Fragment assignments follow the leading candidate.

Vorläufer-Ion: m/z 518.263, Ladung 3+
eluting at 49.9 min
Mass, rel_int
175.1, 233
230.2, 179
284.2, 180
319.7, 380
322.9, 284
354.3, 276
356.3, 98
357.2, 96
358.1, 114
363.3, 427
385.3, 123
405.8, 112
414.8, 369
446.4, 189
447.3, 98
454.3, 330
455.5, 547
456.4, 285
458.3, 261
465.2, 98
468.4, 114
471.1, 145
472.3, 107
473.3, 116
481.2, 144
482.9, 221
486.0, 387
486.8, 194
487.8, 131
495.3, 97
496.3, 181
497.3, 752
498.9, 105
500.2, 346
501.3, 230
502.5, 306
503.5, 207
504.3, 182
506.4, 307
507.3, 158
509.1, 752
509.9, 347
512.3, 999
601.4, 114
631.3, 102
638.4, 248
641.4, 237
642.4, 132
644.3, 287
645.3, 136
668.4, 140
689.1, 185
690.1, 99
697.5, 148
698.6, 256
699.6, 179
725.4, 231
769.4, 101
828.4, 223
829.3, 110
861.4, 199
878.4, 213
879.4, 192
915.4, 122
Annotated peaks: 175.1 [y1 +R], 644.3 [y5], 322.9 [y5 2+], 828.4 [y7 +PS], 414.8 [y7 2+], 915.4 [y8 +S], 458.3 [y8 2+], 454.3 [b2 +[+229.1629]-SH], 284.2 [b3 2+ +I], 638.4 [b4 +A], 319.7 [b4 2+], 725.4 [b5 +S], 363.3 [b5 2+], 455.5 [b7 2+ +PS], 697.5 [a5], 512.3 [parent-H2O 3+], 645.3 [y5 M+1], 829.3 [y7 M+1]
Proposed peptide: [+229.1629]-SHIASPSPC[+57.0215]PDR
Match probability: 99%
Elemental formula: C62[13C]4H106N19[15N]O21S | Matched intensity: 37% | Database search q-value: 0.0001 | Organism: Homo sapiens

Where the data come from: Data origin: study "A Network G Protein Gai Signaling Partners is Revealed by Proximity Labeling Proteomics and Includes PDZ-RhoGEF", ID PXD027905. Species: Homo sapiens. Digestion was done with trypsin. Instrument = Orbitrap Fusion; fragmentation = CID. The fragment scans are low resolution (about ±0.5 m/z).